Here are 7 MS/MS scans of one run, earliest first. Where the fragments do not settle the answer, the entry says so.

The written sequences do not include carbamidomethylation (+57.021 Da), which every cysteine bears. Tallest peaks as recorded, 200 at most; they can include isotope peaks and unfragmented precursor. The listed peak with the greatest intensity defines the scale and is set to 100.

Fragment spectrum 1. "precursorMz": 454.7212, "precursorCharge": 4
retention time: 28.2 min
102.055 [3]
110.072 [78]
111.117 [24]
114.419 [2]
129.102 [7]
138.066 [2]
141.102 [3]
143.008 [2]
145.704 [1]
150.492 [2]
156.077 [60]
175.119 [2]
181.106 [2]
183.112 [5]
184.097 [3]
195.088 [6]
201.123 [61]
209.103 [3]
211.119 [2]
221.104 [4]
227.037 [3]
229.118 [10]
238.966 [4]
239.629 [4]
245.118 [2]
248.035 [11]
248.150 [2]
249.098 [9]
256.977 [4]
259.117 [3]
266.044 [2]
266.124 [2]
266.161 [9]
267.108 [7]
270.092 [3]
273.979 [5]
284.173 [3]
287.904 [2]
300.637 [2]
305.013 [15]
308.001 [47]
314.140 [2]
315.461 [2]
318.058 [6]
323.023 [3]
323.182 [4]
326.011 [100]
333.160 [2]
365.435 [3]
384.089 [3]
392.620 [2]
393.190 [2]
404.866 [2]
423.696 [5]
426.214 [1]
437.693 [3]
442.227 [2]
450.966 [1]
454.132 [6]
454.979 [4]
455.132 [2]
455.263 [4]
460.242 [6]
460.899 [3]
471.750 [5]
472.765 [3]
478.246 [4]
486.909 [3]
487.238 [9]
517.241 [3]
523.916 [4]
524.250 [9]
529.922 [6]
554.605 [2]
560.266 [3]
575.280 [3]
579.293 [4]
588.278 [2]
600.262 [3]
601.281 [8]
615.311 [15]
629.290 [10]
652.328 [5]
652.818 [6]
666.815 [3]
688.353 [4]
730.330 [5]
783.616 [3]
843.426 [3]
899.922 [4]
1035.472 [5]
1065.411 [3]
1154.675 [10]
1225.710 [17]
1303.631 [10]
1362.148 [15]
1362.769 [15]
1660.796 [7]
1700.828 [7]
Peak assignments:
102.055: Imm-E
110.072: Imm-H
138.066: y1-H2O
156.077: y1
201.123: a2
211.119: y3²⁺
229.118: b2
239.629: y4²⁺
266.161: y2-H2O
284.173: y2
323.182: int(GHK)
365.435: y13⁴⁺
437.693: b8²⁺
460.242: y4-H2O
471.750: y8²⁺
478.246: y4
486.909: y13³⁺
529.922: y14³⁺
560.266: y10-NH3²⁺
601.281: b11²⁺
615.311: y5
652.328: y12-H2O²⁺
652.818: y12-NH3²⁺
730.330: y6
843.426: y7
1303.631: y12-H2O
1660.796: b15
1700.828: y15
Proposed peptide: DLEHQGGHVLDHGHKH [0.99]
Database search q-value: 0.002
Protein's organism: Homo sapiens
Stretches of unproven order: H4-H8

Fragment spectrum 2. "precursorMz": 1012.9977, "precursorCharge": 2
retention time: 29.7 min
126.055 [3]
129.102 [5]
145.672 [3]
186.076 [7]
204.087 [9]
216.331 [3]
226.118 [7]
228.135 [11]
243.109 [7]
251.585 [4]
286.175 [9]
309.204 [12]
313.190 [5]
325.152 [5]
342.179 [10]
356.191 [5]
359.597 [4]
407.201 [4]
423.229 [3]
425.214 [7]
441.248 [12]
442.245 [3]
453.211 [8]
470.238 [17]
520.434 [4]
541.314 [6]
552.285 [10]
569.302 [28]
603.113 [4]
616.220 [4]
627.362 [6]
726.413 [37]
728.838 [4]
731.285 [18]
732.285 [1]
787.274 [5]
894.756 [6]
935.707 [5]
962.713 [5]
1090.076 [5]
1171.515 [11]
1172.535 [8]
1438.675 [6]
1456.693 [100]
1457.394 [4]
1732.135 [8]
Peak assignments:
226.118: int(PQ)
228.135: b2
243.109: int(QN)
286.175: y3
342.179: int(QNV)
356.191: b3
441.248: int(PQSK)
453.211: b4-NH3
470.238: b4
552.285: b5-NH3
569.302: b5
726.413: y7
728.838: y15²⁺
1438.675: y15-H2O
1456.693: y15
Proposed peptide: VQQNVPSGTDTGDPQSKPLG [0.90]
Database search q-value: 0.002
Protein's organism: Homo sapiens
Stretches of unproven order: V1-Q2, P6-D13, P14-K17, P18-G20

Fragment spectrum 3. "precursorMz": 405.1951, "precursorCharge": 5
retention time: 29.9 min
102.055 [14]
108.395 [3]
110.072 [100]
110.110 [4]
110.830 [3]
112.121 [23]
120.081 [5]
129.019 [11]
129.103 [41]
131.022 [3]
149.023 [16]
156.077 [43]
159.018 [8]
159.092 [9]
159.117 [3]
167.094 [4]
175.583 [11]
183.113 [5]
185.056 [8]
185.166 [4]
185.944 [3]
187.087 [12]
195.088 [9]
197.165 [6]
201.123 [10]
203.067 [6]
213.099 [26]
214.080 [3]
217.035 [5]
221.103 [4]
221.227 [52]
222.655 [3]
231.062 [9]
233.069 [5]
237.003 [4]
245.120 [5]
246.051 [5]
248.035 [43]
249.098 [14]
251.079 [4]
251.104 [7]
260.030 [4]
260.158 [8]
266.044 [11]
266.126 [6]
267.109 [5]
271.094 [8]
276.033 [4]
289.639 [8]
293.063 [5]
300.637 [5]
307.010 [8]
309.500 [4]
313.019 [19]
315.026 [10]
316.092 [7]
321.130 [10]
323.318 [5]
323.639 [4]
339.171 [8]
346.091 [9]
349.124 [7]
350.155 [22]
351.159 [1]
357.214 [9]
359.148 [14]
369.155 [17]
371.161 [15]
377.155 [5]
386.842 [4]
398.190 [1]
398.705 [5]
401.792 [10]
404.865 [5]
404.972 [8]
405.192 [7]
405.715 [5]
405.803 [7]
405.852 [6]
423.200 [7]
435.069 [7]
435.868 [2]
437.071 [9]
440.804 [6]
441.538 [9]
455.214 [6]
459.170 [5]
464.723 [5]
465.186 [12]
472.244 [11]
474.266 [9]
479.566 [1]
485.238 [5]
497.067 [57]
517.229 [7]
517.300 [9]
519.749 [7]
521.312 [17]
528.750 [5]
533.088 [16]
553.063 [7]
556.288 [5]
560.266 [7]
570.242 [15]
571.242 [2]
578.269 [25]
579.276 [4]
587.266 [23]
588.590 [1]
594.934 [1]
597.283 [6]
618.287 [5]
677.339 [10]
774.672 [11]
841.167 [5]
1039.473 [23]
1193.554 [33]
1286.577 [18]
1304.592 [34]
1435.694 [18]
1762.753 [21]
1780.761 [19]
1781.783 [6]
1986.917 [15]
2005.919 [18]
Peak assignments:
102.055: Imm-E
110.072: Imm-H
156.077: y1
175.583: y3²⁺
195.088: y2-H2O
203.067: int(DD-CO)
213.099: y2
231.062: int(DD)
249.098: int(EH-H2O)
266.126: int(HQ)
267.109: int(EH)
289.639: y5²⁺
339.171: y6²⁺
346.091: int(DDD)
350.155: y3
351.159: y3 iso1
357.214: b3
401.792: precursor-NH3⁵⁺
405.192: precursor⁵⁺
423.200: int(LDHG)
441.538: y12³⁺
455.214: b4-NH3
459.170: int(LDDD)
464.723: y9²⁺
465.186: y4
472.244: b4
519.749: y10-H2O²⁺
528.750: y10²⁺
560.266: y5-H2O
570.242: b5-NH3
571.242: b5-NH3 iso1
578.269: y5
579.276: y5 iso1
587.266: b5
597.283: y11²⁺
677.339: y6
1039.473: y10-NH3
1193.554: y11
1304.592: y12-H2O
1435.694: y13
1762.753: y16-H2O
1780.761: y16
Proposed peptide: KLDDDLEHQGGHVLDHGH [0.99]
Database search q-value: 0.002
Protein's organism: Homo sapiens
Stretches of unproven order: K1-L2, G10-H12

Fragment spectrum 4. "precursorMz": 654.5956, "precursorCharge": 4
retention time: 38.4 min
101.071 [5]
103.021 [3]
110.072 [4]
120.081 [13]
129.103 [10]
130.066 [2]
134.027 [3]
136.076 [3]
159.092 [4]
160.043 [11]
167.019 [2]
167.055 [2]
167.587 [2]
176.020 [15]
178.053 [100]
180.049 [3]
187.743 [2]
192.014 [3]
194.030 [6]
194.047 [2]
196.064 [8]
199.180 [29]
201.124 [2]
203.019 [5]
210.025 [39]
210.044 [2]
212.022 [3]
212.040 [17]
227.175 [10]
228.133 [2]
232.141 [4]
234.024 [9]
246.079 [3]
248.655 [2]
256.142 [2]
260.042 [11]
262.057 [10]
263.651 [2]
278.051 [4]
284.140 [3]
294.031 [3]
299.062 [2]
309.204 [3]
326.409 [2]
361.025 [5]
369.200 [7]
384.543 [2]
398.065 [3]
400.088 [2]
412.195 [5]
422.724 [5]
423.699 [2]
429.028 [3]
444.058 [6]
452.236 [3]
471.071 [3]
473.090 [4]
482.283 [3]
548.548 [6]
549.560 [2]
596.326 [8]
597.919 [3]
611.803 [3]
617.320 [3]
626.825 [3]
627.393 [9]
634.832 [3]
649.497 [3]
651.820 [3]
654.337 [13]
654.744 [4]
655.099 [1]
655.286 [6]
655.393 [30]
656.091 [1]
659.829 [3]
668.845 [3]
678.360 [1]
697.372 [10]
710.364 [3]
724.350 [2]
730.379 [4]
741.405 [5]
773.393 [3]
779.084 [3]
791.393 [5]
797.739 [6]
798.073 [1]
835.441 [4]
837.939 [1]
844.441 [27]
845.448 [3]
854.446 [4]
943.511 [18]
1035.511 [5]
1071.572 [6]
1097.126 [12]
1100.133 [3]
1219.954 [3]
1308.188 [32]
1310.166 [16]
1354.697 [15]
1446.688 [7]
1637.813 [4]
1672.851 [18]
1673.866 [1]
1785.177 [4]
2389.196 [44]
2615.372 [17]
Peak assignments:
101.071: Imm-Q
110.072: Imm-H
120.081: Imm-F
159.092: Imm-W
199.180: a2
227.175: b2
228.133: int(IGG)
232.141: y2
369.200: y3
412.195: int(PWQ)
422.724: y7²⁺
452.236: y11³⁺
482.283: y4
596.326: y5
668.845: y11-H2O²⁺
697.372: y6
844.441: y7
845.448: y7 iso1
943.511: y8
1071.572: y9
1308.188: precursor²⁺
1354.697: y11
1672.851: b15
1673.866: b15 iso1
2389.196: y21
2615.372: precursor
Proposed peptide: IIGGQKAKM(+15.99)GNFPWQVFTNIHGR [0.90]
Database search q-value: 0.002
Protein's organism: Homo sapiens
Stretches of unproven order: G3-F12, P13-W14, G22-R23

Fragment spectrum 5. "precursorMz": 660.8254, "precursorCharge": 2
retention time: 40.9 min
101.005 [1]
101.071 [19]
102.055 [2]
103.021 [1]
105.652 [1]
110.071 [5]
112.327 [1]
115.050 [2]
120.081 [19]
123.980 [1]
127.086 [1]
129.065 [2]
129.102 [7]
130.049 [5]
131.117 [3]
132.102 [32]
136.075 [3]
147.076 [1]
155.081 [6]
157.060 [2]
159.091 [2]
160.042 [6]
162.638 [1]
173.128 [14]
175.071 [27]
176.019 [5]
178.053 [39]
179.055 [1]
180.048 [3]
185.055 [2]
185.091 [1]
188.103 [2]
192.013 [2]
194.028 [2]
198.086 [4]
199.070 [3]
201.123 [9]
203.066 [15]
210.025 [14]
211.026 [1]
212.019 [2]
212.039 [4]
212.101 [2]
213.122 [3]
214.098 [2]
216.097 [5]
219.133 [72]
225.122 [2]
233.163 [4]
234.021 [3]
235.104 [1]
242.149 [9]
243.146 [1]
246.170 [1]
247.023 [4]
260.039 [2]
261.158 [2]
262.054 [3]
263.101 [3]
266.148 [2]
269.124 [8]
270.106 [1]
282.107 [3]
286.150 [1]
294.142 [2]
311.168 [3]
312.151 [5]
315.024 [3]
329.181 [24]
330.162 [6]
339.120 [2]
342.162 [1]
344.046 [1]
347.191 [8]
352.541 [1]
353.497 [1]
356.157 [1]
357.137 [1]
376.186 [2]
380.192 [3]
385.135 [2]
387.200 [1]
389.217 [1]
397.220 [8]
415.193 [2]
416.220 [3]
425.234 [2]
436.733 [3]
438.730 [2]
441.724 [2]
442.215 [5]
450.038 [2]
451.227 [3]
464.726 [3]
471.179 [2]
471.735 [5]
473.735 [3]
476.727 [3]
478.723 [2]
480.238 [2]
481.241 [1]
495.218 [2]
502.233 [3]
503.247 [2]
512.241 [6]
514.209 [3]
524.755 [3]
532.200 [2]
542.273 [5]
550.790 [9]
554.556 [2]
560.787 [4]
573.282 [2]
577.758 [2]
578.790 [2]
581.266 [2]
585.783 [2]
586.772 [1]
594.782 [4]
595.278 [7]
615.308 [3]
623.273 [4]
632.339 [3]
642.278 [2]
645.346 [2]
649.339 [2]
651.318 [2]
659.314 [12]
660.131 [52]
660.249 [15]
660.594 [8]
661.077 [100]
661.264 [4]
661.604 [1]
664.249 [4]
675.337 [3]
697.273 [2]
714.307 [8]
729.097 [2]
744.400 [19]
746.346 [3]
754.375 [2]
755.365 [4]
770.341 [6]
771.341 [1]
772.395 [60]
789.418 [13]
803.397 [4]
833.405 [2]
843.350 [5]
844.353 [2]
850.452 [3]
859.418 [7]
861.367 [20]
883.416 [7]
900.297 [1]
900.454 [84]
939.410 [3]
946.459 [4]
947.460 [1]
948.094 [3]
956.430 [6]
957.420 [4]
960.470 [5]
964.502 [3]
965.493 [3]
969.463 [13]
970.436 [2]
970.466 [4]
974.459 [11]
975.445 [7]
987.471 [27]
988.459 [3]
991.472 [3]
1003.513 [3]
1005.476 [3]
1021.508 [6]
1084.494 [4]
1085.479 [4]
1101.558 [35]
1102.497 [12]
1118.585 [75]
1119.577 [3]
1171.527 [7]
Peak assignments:
101.071: Imm-Q
120.081: Imm-F
127.086: int(PG-CO)
132.102: y1
155.081: int(PG)
175.071: a2
185.055: b2-H2O
185.091: int(SP)
188.103: int(QS-CO)
198.086: int(QS-H2O)
201.123: y2-H2O
203.066: b2
216.097: int(QS)
219.133: y2
233.163: int(FL-CO)
242.149: int(LQ)
243.146: int(NK)
261.158: int(FL)
263.101: int(DF)
269.124: int(PGN)
282.107: b3-H2O
329.181: y3-H2O
330.162: y3-NH3
347.191: y3
356.157: int(SPGN)
357.137: b4
376.186: int(DFL)
389.217: int(FLQ)
397.220: int(PGNK)
415.193: int(GNKD)
471.179: b5
478.723: b9-H2O²⁺
512.241: int(PGNKD)
550.790: y10-H2O²⁺
581.266: b6-H2O
586.772: b11-NH3²⁺
595.278: b11²⁺
659.314: int(PGNKDF)
697.273: b7-NH3
714.307: b7
843.350: b8-H2O
844.353: b8-H2O iso1
850.452: y7
861.367: b8
946.459: a9
947.460: a9 iso1
956.430: b9-H2O
957.420: b9-NH3
964.502: y8
974.459: b9
1003.513: y9-H2O
1021.508: y9
1084.494: b10-H2O
1085.479: b10-NH3
1101.558: y10-NH3
1102.497: b10
1118.585: y10
1171.527: b11-H2O
Proposed peptide: DSPGNKDFLQSL [0.99]
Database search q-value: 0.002
Protein's organism: Homo sapiens
Stretches of unproven order: D1-S2, K6-D7

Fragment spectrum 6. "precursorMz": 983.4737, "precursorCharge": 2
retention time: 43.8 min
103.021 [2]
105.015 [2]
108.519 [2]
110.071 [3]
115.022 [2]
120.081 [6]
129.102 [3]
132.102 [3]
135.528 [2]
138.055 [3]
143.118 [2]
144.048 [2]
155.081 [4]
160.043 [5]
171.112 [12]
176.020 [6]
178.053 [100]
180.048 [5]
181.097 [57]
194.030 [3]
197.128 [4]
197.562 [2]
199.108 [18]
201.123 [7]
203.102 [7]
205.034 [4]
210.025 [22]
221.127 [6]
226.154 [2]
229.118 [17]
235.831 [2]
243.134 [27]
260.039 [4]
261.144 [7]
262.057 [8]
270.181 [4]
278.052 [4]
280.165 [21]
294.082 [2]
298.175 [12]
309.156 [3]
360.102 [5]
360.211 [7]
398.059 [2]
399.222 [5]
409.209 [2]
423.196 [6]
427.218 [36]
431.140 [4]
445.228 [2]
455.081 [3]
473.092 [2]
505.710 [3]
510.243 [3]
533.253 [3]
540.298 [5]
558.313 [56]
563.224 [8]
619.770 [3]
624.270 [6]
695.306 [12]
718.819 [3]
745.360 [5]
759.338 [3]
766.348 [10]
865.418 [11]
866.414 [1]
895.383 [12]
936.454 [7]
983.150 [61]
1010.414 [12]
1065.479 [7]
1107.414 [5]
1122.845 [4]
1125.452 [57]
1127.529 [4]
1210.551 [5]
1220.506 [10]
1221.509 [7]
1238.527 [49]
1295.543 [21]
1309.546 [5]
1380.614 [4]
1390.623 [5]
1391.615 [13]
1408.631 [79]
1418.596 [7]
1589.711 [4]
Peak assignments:
132.102: y1
143.118: a2
171.112: b2
243.134: y2-H2O
261.144: y2
280.165: int(PTV-H2O)
298.175: int(PTV)
309.156: int(PPN)
360.102: int(EDD)
360.211: y3
423.196: int(PPNN)
427.218: int(DLPT)
431.140: int(AEDD)
540.298: y5-H2O
558.313: y5
624.270: int(PPNNSN)
865.418: b9
866.414: b9 iso1
936.454: b10
1065.479: b11
1295.543: b13
1390.623: b14-H2O
1391.615: b14-NH3
1408.631: b14
1589.711: b16-NH3
Proposed peptide: AVPPNNSNAAEDDLPTVEL [0.99]
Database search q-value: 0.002
Protein's organism: Homo sapiens
Stretches of unproven order: A1-V2, P3-A9, P15-T16

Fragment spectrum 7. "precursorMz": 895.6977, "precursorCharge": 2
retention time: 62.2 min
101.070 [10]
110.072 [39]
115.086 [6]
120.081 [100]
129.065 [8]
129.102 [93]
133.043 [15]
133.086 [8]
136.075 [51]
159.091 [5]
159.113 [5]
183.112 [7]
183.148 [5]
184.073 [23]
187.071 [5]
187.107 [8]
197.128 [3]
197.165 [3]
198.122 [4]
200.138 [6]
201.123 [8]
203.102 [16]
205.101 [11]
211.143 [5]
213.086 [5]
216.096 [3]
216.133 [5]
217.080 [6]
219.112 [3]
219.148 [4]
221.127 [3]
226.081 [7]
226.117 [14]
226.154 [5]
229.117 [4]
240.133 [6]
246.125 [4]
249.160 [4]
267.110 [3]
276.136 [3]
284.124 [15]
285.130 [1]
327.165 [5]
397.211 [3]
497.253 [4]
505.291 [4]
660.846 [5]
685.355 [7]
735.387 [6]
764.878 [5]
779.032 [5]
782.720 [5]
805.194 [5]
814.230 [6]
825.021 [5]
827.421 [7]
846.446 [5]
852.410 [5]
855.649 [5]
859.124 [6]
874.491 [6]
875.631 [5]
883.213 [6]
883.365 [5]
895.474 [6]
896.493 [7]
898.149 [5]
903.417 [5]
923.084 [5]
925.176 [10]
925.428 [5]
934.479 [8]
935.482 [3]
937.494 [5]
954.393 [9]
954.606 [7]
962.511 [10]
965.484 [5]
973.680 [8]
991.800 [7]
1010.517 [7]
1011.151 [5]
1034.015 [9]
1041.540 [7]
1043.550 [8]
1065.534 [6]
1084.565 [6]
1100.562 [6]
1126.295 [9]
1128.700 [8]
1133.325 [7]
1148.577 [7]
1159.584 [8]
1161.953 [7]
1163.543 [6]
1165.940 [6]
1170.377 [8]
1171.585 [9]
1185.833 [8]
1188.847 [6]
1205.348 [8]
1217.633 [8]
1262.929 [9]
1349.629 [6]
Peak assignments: nothing assigned
Proposed peptide: no reliable match

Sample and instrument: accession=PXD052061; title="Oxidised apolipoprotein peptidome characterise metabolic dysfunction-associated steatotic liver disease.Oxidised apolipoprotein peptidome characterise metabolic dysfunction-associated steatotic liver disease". Derived from Homo sapiens. Sample details: material: serum. The peptides were analyzed without enzymatic digestion. Instrument of acquisition: Q Exactive.